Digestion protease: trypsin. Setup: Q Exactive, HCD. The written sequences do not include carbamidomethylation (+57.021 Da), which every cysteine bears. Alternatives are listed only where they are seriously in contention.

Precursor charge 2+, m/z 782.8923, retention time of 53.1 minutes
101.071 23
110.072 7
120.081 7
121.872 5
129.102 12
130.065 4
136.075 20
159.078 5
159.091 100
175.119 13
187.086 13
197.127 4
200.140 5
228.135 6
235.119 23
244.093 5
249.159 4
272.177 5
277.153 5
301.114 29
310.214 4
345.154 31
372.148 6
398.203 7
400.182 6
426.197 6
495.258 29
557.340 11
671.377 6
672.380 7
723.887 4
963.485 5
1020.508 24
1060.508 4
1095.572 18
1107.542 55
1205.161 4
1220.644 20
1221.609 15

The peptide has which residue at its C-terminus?
Arginine (R)

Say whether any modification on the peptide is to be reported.
No modification to report.

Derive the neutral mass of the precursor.
By the relation M = (m/z − 1.00728) × 2, M is 1563.770 Da.

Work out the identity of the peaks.
ion	m/z
imm(Y)	136.075
b2	159.078
imm(W)	159.091
y1	175.119
internal PV	197.127
internal EN	244.093
b3	345.154
y5	557.340
y6	671.377
y8	963.485
y9	1020.508
y10	1107.542

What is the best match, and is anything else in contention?
SAWLSGYENPVVSR
Confidence: 0.99

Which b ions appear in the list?
b2 and b3.